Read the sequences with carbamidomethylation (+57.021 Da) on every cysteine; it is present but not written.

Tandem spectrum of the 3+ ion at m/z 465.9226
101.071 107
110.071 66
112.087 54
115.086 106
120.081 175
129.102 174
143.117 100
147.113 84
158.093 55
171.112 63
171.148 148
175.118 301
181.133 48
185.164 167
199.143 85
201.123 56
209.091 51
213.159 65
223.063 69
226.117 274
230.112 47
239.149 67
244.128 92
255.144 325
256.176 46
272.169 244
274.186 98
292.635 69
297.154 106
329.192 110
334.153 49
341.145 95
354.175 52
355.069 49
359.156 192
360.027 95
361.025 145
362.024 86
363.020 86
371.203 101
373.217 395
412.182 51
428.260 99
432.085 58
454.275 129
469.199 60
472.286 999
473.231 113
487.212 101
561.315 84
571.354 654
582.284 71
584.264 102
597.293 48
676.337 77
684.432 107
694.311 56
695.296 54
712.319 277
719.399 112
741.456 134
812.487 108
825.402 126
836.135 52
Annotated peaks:
ion	m/z
immonium Q	101.071
immonium R-NH3	112.087
internal GL-CO	143.117
y1-NH3	158.093
internal GL	171.112
internal VV-CO	171.148
y1	175.118
internal LV-CO	185.164
internal VV	199.143
internal VT	201.123
internal LV	213.159
b2-H2O	226.117
b2	244.128
y2-NH3	255.144
y2	272.169
b5++	292.635
internal PQA	297.154
b3-H2O	341.145
internal PQAG	354.175
b3	359.156
y3	373.217
internal DPQA	412.182
y4-H2O	454.275
y4	472.286
y5	571.354
b5	584.264
y6	684.432
b7-H2O	694.311
b7-NH3	695.296
b7	712.319
y7	741.456
y8	812.487
b8	825.402
Assignment: DKDPQAGLVVTPR - near certain, 98%
Modified residues: none
Chemical formula: C60H102N18O20
Monoisotopic mass: 1394.7518 Da
Precursor mass error: -4.2 ppm
Intensity explained: 69%
Backbone bonds with an ion: 10 of 12
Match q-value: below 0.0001
From protein: Putative NiFe hydrogenase large subunit (NITMOv2_1640, A0A088NAA0)

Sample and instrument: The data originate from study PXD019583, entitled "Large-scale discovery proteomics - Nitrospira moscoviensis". The analysed material came from Nitrospira moscoviensis. Experimental condition: run type: fraction series; strain: M-1; genome: NZ_CP011801.1; material: cells; medium: NOB mineral salts medium with nitrite; setting: membrane bioreactor, steady state; extract: soluble protein fraction, high pH reversed-phase fractionated; fraction: high pH fraction 8. Digestion enzyme: trypsin. Data were collected on Q Exactive.